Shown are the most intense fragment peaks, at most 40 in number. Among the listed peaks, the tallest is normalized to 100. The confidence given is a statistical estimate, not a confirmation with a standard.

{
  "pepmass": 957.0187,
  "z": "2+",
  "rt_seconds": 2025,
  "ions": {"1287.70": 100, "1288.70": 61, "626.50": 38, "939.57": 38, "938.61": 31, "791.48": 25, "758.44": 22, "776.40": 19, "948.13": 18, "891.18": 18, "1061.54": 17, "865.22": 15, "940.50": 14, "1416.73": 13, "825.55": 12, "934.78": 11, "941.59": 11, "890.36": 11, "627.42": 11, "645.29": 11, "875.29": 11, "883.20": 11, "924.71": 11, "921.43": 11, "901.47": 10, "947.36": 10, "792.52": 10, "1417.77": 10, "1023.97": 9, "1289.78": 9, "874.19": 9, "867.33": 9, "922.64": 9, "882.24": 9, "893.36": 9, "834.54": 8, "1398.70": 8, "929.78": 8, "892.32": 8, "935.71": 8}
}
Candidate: LAKAIEPPPLDAVIEAEH
Est. probability: 60%
Observed mass: 1912.023 Da
What each peak is:
| m/z | ion |
|---|---|
| 1287.70 | y12 |
| 1288.70 | y12 13C |
| 626.50 | b6 |
| 948.13 | precursor-H2O(2+) |
| 865.22 | y16(2+) |
| 1416.73 | y13 |
| 627.42 | b6 13C |
| 883.20 | y8 |
| 1417.77 | y13 13C |
| 1398.70 | y13-H2O |

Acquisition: Species of origin: Homo sapiens. Sample conditions: strain: MCF-10A; material: cells, GFP-CELF1 immunoprecipitate gel band; genotype: overexpression of GFP-tagged wild-type CELF1; extract: chymotrypsin digest. For digestion, chymotrypsin was used. Run on Orbitrap Fusion Lumos, fragmented with CID. Fragment m/z values are accurate only to about 0.5.